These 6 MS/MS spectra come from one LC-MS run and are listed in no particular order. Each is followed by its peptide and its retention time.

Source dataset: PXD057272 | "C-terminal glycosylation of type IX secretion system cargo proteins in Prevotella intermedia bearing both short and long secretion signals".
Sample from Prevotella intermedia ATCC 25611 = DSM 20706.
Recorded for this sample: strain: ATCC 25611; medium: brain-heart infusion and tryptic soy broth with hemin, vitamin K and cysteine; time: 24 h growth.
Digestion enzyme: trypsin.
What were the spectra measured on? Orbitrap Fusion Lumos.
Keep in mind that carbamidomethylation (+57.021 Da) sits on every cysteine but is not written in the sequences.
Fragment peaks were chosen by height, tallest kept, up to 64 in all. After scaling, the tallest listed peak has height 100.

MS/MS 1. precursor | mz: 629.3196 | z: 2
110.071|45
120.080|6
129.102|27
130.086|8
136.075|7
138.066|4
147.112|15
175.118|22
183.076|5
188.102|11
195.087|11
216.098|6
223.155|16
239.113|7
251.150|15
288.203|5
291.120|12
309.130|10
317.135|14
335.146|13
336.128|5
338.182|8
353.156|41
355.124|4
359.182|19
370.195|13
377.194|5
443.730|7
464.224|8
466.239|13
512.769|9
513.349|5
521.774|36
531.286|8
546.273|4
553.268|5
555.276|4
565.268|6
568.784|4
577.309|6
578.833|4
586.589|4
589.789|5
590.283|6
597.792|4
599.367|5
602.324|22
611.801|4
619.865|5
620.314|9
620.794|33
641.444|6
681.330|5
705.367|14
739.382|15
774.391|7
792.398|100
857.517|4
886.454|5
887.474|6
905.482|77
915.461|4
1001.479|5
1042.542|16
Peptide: NTHLSQLSW[Oxidation]R
Estimated probability: 0.90
Assignments: y1 = 175.118, y2 = 377.194, y3 = 464.224, y4 = 577.309, y5 = 705.367, y6 = 792.398, y7 = 905.482, y8 = 1042.542, y8^2 = 521.774, b2 = 216.098, b3 = 353.156, b4 = 466.239, b5 = 553.268, b6 = 681.330, y2-H2O = 359.182, y6-H2O = 774.391, y7-H2O = 887.474, y8-H2O^2 = 512.769, b3-H2O = 335.146, b3-NH3 = 336.128, a2 = 188.102, prec-H2O^2 = 620.314, int. HL-CO = 223.155, int. TH = 239.113, int. HL = 251.150, int. HLS = 338.182, immonium H = 110.071
RT (min): 23.8

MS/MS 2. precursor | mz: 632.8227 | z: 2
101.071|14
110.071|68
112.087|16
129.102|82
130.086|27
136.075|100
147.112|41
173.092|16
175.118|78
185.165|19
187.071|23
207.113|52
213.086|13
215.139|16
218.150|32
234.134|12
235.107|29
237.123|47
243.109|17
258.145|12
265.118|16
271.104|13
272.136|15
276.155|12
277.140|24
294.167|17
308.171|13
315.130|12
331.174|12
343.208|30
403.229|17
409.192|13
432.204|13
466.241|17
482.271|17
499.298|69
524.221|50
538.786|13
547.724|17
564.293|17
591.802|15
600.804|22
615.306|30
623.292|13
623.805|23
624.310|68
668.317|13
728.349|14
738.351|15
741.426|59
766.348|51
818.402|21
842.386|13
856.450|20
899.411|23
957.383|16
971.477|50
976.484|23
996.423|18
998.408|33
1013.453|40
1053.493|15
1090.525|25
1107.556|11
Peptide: HRDDLEPINR
Estimated probability: 0.99
Assignments: y1 = 175.118, y4 = 499.298, y6 = 741.426, y7 = 856.450, y8 = 971.477, y9^2 = 564.293, b2 = 294.167, b3 = 409.192, b4 = 524.221, b6 = 766.348, b7^2 = 432.204, b8 = 976.484, b9 = 1090.525, y2-NH3 = 272.136, y4-NH3 = 482.271, b2-H2O = 276.155, b2-NH3 = 277.140, a6 = 738.351, prec-NH3^2 = 624.310, immonium H = 110.071, immonium R-NH3 = 112.087
RT (min): 21.8

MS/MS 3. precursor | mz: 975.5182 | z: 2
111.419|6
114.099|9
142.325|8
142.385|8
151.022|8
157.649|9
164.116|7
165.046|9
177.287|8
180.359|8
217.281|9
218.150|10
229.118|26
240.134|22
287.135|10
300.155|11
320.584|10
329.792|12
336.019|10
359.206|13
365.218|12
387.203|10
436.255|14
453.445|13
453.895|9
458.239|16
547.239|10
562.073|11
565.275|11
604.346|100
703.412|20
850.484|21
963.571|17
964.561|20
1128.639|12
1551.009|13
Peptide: VEATNANTSVIFVPAAFAK
Estimated probability: 0.99
Assignments: y2 = 218.150, y3 = 365.218, y4 = 436.255, y6 = 604.346, y7 = 703.412, y8 = 850.484, y9 = 963.571, b2 = 229.118, b3 = 300.155, int. PAA = 240.134, int. ATN = 287.135, int. PAAF = 387.203, int. PAAFA = 458.239
RT (min): 47.4

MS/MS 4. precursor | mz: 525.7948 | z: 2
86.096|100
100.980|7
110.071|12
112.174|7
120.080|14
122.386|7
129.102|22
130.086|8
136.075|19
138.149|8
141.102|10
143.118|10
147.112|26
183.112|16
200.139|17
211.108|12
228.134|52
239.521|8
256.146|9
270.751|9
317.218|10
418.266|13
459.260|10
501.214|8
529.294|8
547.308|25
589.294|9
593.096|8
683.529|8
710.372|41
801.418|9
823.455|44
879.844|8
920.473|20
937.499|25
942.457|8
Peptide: INLYETGLK
Estimated probability: 0.99
Assignments: y1 = 147.112, y3 = 317.218, y4 = 418.266, y5 = 547.308, y6 = 710.372, y7 = 823.455, y8 = 937.499, b2 = 228.134, y1-H2O = 129.102, y1-NH3 = 130.086, y5-H2O = 529.294, y8-NH3 = 920.473, b2-NH3 = 211.108, a2 = 200.139, immonium L/I = 86.096, immonium Y = 136.075
RT (min): 34.8

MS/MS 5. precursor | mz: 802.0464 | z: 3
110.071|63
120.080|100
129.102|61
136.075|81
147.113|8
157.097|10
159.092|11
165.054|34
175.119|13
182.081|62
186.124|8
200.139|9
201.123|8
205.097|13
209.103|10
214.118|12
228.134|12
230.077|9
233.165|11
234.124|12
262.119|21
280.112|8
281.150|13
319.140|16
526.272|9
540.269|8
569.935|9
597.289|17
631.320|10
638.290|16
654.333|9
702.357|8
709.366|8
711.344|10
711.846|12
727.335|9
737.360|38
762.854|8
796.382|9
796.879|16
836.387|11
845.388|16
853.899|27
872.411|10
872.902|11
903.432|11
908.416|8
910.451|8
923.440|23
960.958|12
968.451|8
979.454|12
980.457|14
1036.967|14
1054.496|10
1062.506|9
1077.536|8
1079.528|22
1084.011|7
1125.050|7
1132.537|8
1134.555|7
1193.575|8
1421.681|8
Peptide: ADKDAHVWGVNLDGNNVNFGVY
Estimated probability: 0.99
Assignments: y1 = 182.081, y2 = 281.150, b6 = 638.290, b7 = 737.360, b8 = 923.440, b9 = 980.457, b10 = 1079.528, b10^2 = 540.269, b11 = 1193.575, b11^2 = 597.289, b13 = 1421.681, b13^2 = 711.344, b15^2 = 796.879, b16^2 = 853.899, b17^2 = 903.432, b20^2 = 1062.506, b16-NH3^2 = 845.388, a7 = 709.366, prec-NH3^3 = 796.382, int. GV-CO = 129.102, int. GV = 157.097, int. VN-CO = 186.124, int. NL-CO = 200.139, int. FG = 205.097, int. AH = 209.103, int. VN = 214.118, int. NL = 228.134, int. NF-CO = 234.124, int. NF = 262.119, int. NFG = 319.140, immonium H = 110.071, immonium F = 120.080, immonium Y = 136.075, immonium W = 159.092, b13^2 isotope = 711.846
RT (min): 47.4

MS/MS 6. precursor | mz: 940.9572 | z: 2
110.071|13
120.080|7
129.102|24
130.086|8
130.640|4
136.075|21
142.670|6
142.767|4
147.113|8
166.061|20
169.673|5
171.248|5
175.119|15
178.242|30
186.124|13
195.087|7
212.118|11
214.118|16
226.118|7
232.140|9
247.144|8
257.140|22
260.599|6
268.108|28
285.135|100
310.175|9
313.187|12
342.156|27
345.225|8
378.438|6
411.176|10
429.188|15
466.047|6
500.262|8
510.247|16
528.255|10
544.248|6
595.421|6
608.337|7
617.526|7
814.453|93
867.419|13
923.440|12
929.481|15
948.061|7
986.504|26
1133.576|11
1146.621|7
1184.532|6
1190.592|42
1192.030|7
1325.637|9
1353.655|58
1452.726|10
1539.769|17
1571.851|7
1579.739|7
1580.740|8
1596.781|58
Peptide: FHGSVYGFGN[Deamidated]NQNLIGR
Estimated probability: 0.95
Assignments: y1 = 175.119, y2 = 232.140, y3 = 345.225, y7 = 814.453, y8 = 929.481, y9 = 986.504, y10 = 1133.576, y11 = 1190.592, y12 = 1353.655, y13 = 1452.726, y14 = 1539.769, y15 = 1596.781, y16^2 = 867.419, b2 = 285.135, b3 = 342.156, b4 = 429.188, b5 = 528.255, y15-NH3 = 1579.739, b4-H2O = 411.176, b5-H2O = 510.247, a2 = 257.140, a5 = 500.262, int. HG = 195.087, immonium H = 110.071, immonium F = 120.080, immonium Y = 136.075, y15-NH3 isotope = 1580.740
RT (min): 38.9